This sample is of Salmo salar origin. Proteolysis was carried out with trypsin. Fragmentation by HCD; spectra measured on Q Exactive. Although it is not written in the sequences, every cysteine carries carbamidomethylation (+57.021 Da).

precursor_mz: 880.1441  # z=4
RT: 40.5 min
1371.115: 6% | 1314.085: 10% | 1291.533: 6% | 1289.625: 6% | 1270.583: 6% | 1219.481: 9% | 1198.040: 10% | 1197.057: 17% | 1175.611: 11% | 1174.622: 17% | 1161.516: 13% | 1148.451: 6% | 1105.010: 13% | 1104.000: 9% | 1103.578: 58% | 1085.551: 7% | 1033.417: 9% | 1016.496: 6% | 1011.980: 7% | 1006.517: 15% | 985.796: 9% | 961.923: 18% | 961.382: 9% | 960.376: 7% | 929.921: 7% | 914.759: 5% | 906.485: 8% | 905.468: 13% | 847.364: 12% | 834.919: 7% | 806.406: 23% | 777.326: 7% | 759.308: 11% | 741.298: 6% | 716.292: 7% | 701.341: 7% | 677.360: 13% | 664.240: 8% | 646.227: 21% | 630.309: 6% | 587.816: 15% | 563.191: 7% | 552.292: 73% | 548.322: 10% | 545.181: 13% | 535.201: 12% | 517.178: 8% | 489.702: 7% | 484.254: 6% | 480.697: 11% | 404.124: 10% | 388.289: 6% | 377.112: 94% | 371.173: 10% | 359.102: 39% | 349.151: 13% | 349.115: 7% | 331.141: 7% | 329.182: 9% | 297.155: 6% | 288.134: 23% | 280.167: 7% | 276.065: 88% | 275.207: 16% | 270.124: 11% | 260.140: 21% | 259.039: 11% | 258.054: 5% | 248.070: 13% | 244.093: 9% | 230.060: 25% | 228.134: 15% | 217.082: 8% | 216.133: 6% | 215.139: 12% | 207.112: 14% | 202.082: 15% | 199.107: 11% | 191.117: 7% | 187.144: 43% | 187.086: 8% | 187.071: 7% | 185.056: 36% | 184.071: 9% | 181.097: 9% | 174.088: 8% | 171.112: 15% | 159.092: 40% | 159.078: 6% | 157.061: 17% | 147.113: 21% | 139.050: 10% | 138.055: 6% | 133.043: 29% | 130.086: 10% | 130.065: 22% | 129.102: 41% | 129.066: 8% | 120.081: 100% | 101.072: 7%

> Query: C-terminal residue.
K = lysine.

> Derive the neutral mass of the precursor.
Using (m/z − 1.00728) × 4, the mass is 3516.547 Da.

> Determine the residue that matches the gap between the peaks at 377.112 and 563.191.
With a residue mass of 186.079, tryptophan (W) matches the gap of 186.079.

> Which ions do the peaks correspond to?
immonium F = 120.081 | b_3+ = 377.112 | b_2+ = 276.065 | y_9++ = 552.292 | y_9+ = 1103.578 | int(TI-CO) = 187.144 | y_1-H2O+ = 129.102 | immonium W = 159.092 | b_3-H2O+ = 359.102 | a_1+ = 133.043 | int(TW) = 288.134 | y_6+ = 806.406 | b_5-H2O+ = 646.227 | y_1+ = 147.113 | int(TW-CO) = 260.140 | b_17-H2O++ = 961.923 | y_21++ = 1197.057 | y_10+ = 1174.622 | y_2+ = 275.207 | int(PT-CO) = 171.112 | int(NS) = 202.082 | y_8+ = 1006.517 | int(IN) = 228.134 | y_10++ = 587.816 | y_7+ = 905.468 | y_20++ = 1161.516 | a_2+ = 248.070 | y_5+ = 677.360 | b_4-H2O+ = 545.181 | int(NSF) = 349.151 | int(TI) = 215.139 | int(TW-H2O) = 270.124 | int(PT) = 199.107 | b_6-H2O+ = 759.308 | y_1-NH3+ = 130.086 | y_23++ = 1314.085 | int(DCQ) = 404.124 | y_4+ = 548.322 | int(QD) = 244.093 | int(PT-H2O) = 181.097 | int(TIN) = 329.182 | y_26+++ = 985.796 | y_19++ = 1104.000 | int(NS-H2O) = 184.071 | b_8-NH3+ = 961.382 | b_5+ = 664.240 | int(NS-CO) = 174.088 | int(DT) = 217.082 | b_4+ = 563.191 | b_6+ = 777.326 | b_8-H2O+ = 960.376 | int(NSF-H2O) = 331.141 | immonium Q = 101.072 | a_3+ = 349.115 | int(AD) = 187.071 | int(PTVEEC) = 716.292 | y_9-H2O+ = 1085.551 | y_24++ = 1371.115 | y_11+ = 1289.625 | y_3+ = 388.289 | int(AD-CO) = 159.078 | int(SK) = 216.133 | y_22++ = 1270.583 | b_2-H2O+ = 258.054

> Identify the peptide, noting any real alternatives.
CDTWTINSFADGESKIDCQDAPTVEECIKK (confidence 99%)